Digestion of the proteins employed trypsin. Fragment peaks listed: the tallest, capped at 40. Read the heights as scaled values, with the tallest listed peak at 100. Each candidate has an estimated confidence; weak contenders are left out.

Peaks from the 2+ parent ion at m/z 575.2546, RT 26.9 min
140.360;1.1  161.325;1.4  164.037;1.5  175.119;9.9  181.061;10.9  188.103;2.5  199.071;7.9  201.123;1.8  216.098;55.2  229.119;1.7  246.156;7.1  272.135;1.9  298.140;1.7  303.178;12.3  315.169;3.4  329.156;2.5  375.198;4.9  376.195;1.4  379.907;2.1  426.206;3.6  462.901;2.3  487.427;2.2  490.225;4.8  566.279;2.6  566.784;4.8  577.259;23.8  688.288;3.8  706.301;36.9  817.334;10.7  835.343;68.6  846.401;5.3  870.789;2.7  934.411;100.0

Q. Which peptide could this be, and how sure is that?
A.
  SQVEESDEAR (99%)

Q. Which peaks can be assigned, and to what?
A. 175.119: y1; 188.103: a2; 199.071: b2-NH3; 201.123: internal VE-CO; 216.098: b2; 229.119: internal VE; 246.156: y2; 298.140: b3-NH3; 315.169: b3; 375.198: y3; 490.225: y4; 577.259: y5; 688.288: y6-H2O; 706.301: y6; 817.334: y7-H2O; 835.343: y7; 934.411: y8

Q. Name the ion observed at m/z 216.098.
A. Identity of m/z 216.098: b2 - the first 2 residues (SQ), charge 1+.